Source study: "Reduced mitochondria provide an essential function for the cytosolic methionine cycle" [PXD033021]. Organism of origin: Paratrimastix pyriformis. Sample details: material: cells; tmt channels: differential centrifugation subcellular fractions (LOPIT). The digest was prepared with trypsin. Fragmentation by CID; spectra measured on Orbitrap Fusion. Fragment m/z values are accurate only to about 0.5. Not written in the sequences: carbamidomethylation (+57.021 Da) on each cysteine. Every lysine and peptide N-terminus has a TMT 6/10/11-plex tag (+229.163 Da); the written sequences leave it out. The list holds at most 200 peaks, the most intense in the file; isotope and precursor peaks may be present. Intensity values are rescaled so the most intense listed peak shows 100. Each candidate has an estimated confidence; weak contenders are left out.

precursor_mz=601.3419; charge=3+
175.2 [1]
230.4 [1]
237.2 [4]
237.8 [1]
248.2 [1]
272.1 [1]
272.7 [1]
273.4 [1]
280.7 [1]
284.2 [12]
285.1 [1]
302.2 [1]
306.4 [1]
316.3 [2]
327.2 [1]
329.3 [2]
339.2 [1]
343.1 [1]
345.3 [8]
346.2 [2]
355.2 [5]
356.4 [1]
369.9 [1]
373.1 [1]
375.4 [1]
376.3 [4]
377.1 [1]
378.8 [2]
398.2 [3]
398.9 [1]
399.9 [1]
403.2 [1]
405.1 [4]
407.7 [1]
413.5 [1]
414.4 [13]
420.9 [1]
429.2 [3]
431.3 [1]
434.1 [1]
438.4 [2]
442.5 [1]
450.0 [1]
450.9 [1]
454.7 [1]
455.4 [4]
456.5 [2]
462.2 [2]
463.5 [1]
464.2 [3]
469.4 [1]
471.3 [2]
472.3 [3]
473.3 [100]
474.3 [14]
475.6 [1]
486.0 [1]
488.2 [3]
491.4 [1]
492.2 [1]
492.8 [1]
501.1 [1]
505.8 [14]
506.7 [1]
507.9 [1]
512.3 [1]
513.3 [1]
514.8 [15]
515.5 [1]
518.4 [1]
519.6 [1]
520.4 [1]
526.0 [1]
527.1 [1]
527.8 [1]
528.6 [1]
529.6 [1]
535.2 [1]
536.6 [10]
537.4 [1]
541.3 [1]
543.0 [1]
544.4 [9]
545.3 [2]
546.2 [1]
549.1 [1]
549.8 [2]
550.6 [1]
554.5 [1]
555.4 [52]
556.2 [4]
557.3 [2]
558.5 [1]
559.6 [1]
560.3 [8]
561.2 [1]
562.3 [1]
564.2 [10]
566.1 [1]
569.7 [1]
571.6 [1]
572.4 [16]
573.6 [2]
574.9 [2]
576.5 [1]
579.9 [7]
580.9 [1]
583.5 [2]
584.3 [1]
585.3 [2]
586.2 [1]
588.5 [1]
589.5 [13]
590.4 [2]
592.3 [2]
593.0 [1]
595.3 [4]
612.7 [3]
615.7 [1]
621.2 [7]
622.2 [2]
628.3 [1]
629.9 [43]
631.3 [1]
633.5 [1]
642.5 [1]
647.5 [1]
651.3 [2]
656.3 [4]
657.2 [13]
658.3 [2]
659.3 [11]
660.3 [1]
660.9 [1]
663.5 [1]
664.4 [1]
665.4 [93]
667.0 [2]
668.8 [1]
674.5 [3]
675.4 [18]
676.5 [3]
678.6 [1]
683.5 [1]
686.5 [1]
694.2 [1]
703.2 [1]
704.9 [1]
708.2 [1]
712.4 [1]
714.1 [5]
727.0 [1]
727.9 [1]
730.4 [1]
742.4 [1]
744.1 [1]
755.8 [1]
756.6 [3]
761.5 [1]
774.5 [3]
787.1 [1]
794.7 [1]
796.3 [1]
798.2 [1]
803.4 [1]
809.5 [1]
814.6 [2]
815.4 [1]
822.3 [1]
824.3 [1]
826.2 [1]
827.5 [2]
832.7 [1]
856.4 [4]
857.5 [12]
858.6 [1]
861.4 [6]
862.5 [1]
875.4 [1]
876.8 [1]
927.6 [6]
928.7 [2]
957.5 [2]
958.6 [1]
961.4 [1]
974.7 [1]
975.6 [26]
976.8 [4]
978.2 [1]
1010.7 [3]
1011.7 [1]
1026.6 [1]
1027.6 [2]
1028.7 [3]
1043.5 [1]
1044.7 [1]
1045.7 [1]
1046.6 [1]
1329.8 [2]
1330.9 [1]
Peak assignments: 237.2 = y2++, 376.3 = y1+, 414.4 = y6++, 455.4 = y2-H2O+, 473.3 = y2+, 474.3 = y2+ 13C, 488.2 = b6++, 536.6 = b7++ or y8-NH3++, 544.4 = y3+, 545.3 = y3+ 13C, 572.4 = b8++, 585.3 = b3+, 586.2 = b3+ 13C, 629.9 = b9++, 659.3 = y4+, 660.3 = y4+ 13C, 665.4 = b10++, 861.4 = b5+, 862.5 = b5+ 13C, 975.6 = b6+
Potential peptides:
- LLEEFNPADAPK	99%
PTMs: only the fixed ones
Molecular formula: C77[13C]8H134N16[15N]2O24
Explained intensity: 47%
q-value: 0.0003